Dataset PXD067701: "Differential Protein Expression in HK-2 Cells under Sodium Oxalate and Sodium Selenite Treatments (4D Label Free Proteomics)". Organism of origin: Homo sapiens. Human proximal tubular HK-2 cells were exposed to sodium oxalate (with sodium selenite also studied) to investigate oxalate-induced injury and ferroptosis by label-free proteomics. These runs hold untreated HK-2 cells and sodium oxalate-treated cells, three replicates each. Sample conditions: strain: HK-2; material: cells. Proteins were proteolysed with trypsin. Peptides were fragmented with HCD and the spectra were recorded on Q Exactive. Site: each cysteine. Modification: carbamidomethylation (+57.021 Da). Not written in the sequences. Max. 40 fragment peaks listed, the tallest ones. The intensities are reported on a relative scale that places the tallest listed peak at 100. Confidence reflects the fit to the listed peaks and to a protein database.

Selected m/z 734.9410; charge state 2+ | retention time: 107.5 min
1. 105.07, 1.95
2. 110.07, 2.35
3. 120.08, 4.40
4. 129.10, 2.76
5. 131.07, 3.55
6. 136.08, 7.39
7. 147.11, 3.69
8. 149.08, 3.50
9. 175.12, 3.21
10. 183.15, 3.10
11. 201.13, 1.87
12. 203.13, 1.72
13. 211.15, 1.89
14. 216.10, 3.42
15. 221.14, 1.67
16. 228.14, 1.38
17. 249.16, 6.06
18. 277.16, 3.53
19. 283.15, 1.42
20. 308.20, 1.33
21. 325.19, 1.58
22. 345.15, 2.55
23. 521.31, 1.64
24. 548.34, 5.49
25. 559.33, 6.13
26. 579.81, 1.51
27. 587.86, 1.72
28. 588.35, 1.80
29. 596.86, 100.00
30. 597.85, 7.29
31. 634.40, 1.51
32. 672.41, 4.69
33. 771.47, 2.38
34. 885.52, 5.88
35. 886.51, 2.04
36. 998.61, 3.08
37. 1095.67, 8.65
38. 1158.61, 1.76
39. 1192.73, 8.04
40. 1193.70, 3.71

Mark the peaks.
175.12 (y1 +R); 559.33 (y5); 672.41 (y6 +L); 771.47 (y7 +V); 885.52 (y8 +N); 998.61 (y9 +I); 1095.67 (y10 +P); 548.34 (y10²⁺); 1192.73 (y11 +P); 596.86 (y11²⁺); 277.16 (b2 +IY); 587.86 (y11-H2O²⁺); 588.35 (y11-NH3²⁺); 249.16 (a2); 183.15 (internal PI-CO); 201.13 (internal SL); 211.15 (internal PI); 228.14 (internal IN); 308.20 (internal PPI); 325.19 (internal PIN); 634.40 (internal PPINVL); 136.08 (imm Y)

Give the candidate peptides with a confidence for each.
IYPPINVLPSLSR - 0.99

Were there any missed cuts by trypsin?
No site was missed.

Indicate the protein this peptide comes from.
V-type proton ATPase subunit B, kidney isoform (ATP6V1B1, P15313), residues 382 to 394; it is shared, with other genes numbering 1.

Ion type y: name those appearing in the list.
y1, y5, y6, y7, y8, y9, y10 and y11.